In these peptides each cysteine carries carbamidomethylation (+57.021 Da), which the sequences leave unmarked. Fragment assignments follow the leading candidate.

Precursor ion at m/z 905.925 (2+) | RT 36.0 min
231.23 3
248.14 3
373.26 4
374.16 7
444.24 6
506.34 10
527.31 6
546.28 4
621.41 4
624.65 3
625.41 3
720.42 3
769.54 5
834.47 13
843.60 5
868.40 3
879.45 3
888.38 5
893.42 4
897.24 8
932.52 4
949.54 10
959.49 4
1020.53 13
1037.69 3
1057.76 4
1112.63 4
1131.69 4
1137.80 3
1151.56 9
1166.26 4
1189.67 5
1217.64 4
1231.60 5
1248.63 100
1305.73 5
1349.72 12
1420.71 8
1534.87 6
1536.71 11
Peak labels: 506.34 [y4], 621.41 [y5], 720.42 [y6], 834.47 [y7], 949.54 [y8], 1020.53 [y9], 1151.56 [y10], 1248.63 [y11], 1349.72 [y12], 1420.71 [y13], 1305.73 [b12], 932.52 [y8-NH3], 1231.60 [y11-NH3], 373.26 [b3-H2O], 374.16 [b3-NH3], 444.24 [b4-H2O], 546.28 [b5-NH3], 959.49 [b9-H2O], 248.14 [a2], 897.24 [precursor-H2O 2+]
Potential peptides:
1) QFDATPMADNVDFALR (0.99)
Modified residues: none; Formula: C79H119N21O26S; Theoretical neutral mass: 1809.8356 Da; Share of listed intensity explained: 73%; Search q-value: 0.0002; Residues the ladder does not order: Q1-D3, F13-R16

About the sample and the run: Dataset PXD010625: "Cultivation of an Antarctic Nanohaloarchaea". Conditions of this sample: run type: fraction series; organism: Candidatus Nanohaloarchaeum antarcticus with Halorubrum lacusprofundi (enrichment co-culture); material: cells (whole cell protein extract); extract: SDS-PAGE gel slice, in-gel trypsin digest; fraction: gel slice below 52 kDa. Proteolytic enzyme: trypsin. Instrument of acquisition: Orbitrap Fusion Lumos. Expect fragment mass errors of up to 0.5 m/z.